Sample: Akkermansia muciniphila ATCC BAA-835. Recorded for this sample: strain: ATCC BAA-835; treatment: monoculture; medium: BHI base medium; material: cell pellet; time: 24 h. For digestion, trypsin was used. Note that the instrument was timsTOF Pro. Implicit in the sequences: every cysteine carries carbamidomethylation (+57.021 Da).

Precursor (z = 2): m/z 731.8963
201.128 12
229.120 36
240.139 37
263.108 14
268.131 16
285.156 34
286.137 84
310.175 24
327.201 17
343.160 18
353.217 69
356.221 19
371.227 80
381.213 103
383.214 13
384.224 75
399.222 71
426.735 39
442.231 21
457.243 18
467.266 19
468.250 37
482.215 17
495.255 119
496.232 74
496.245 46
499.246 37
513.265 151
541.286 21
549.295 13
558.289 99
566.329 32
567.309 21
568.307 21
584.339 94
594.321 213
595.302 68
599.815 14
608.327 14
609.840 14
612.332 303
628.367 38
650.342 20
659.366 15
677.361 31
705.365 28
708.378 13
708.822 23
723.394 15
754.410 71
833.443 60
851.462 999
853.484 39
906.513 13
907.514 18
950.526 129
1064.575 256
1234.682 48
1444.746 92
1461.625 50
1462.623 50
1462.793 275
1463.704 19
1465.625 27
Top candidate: DIGINVPPVTFYK
Probability: 0.60
Other possibilities: EVGINVPPVTFYK (0.30)
Fragment ions (top candidate): y2 (310.175) | y3 (457.243) | y4 (558.289) | y6 (754.410) | y7 (851.462) | y8 (950.526) | y9 (1064.575) | y11 (1234.682) | b2 (229.120) | b3 (286.137) | b4 (399.222) | b5 (513.265) | b6 (612.332) | y7-18 (833.443) | b3-18 (268.131) | b4-18 (381.213) | b5-18 (495.255) | b6-18 (594.321) | b6-17 (595.302) | a4 (371.227) | a6 (584.339) | parent (1462.793) | int(GIN) (285.156) | int(INV) (327.201) | int(GINV) (384.224)